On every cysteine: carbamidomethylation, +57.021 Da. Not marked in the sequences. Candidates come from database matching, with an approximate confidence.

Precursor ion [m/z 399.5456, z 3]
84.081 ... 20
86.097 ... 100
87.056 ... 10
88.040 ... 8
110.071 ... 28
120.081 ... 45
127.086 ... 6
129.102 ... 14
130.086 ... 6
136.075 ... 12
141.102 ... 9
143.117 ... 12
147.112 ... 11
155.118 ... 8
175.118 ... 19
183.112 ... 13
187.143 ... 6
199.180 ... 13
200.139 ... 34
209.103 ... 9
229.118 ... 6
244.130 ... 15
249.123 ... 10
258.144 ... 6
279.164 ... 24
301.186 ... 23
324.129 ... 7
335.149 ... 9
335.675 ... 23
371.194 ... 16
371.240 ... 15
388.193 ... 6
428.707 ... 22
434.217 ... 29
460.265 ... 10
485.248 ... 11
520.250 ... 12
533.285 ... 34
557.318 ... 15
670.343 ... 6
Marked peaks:
- y1 +R, 175.118
- y2 +C, 335.149
- y3 +V, 434.217
- y4 +V, 533.285
- y5 +H, 670.343
- y5 2+, 335.675
- y6 2+ +A, 371.194
- y7 2+ +D, 428.707
- y8 2+ +L, 485.248
- a1, 87.056
- a2, 200.139
- int. AH, 209.103
- int. LD, 229.118
- int. DAH, 324.129
- imm(L/I), 86.097
- imm(D), 88.040
- imm(H), 110.071
Candidate sequences:
1. NLLDAHVVCR [very high]
Modifications: only the fixed ones | Calculated mass: 1195.6132 Da | Mass error: +1.5 ppm | Explained intensity: 54% | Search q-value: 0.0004 | Cleavage: one end was not made by the enzyme | Residues the ladder does not order: N1-L2

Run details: Proteolytic enzyme: trypsin. The measurements used Q Exactive as the mass spectrometer and HCD for fragmentation.